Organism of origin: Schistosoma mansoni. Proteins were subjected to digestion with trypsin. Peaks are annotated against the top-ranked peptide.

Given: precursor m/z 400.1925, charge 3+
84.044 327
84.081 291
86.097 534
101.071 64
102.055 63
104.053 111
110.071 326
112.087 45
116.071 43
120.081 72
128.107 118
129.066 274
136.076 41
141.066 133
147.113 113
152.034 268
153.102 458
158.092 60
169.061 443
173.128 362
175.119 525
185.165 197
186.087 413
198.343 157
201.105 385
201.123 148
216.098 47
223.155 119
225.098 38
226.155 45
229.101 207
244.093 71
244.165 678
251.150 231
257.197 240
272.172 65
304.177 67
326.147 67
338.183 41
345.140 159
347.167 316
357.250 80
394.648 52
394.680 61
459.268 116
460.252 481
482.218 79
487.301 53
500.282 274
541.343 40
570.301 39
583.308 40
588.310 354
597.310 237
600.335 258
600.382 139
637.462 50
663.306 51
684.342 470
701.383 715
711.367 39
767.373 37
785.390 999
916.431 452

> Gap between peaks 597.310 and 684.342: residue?
The gap is 87.032, which matches serine (S), residue mass 87.032.

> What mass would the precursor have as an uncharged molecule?
Computed: 1197.556 Da. Method: (m/z − 1.00728) × 3.

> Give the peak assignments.
175.119 = y1, 347.167 = y3, 460.252 = y4, 597.310 = y5, 684.342 = y6, 785.390 = y7, 916.431 = y8, 186.087 = b2, 767.373 = y7-H2O, 169.061 = b2-NH3, 158.092 = a2, 201.105 = PM-CO internal, 223.155 = HL-CO internal, 225.098 = SH internal, 229.101 = PM internal, 251.150 = HL internal, 326.147 = TSH internal, 338.183 = SHL internal, 84.044 = imm Q-NH3, 86.097 = imm L/I, 101.071 = imm Q, 104.053 = imm M, 110.071 = imm H, 112.087 = imm R-NH3

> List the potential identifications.
GQPMTSHLGDR
Certainty: 0.99